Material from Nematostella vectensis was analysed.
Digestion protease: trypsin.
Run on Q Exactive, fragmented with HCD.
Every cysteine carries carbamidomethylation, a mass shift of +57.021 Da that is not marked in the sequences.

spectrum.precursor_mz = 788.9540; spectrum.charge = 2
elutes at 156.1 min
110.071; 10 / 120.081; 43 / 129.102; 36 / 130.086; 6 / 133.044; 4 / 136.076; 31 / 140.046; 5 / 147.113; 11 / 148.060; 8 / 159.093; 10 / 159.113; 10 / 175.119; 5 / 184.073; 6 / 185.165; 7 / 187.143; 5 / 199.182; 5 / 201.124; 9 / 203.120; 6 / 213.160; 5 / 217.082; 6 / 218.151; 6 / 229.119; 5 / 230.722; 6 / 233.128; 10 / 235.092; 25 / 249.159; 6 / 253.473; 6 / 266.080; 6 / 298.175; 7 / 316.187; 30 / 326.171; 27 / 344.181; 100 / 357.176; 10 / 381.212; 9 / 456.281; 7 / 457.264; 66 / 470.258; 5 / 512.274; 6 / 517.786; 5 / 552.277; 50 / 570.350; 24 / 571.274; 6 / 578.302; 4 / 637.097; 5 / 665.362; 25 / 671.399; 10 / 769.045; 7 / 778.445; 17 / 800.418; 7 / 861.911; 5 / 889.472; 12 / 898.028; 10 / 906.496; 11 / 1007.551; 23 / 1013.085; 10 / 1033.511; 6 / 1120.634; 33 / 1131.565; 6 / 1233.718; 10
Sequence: [+27.9949]-TTIILTQLIGNYAK - high, 90%
Mods: formylation on the N-terminus
Chemical formula: C72H121N17O22
Error: +4.0 ppm
Intensity explained: 65%
Bonds covered: 10 of 13
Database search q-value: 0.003
Observed mass: 1575.893 Da
Stretches of unproven order: T1-I3, G10-N11
Peak assignments:
129.102 → y1-H2O
130.086 → y1-NH3
136.076 → Y immonium
147.113 → y1
201.124 → y2-NH3
218.151 → y2
316.187 → a3
326.171 → b3-H2O
344.181 → b3
381.212 → y3
456.281 → internal ILTQ
457.264 → b4
552.277 → y5
570.350 → b5
665.362 → y6
671.399 → b6
778.445 → y7
889.472 → y8-NH3
906.496 → y8
1007.551 → y9
1120.634 → y10
1233.718 → y11